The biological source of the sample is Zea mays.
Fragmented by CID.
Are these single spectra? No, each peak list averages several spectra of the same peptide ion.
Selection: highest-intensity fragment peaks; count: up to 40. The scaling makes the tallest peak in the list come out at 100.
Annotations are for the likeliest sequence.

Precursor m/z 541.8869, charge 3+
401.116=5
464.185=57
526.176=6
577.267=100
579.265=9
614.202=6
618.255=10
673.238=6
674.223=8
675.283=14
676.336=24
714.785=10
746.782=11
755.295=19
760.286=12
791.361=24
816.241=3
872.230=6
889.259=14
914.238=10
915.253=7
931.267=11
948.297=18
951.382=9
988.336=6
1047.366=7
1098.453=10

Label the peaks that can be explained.
464.185,y3 +C[Carbamidomethyl]ER
577.267,y4 +L
676.336,y5 +V
791.361,y6 +D
951.382,y7 +C[Carbamidomethyl]
1098.453,y8 +F
618.255,y9^2+ +H
675.283,y10^2+ +N
755.295,y11^2+ +C[Carbamidomethyl]
526.176,b4
673.238,b5 +F
948.297,b7 +C[Carbamidomethyl]D
1047.366,b8 +V
746.782,y11-NH3^2+
816.241,b6-NH3
931.267,b7-NH3

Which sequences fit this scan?
NC[Carbamidomethyl]NHFC[Carbamidomethyl]DVLC[Carbamidomethyl]ER (confidence 99%)

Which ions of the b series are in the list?
b4, b5, b7 and b8.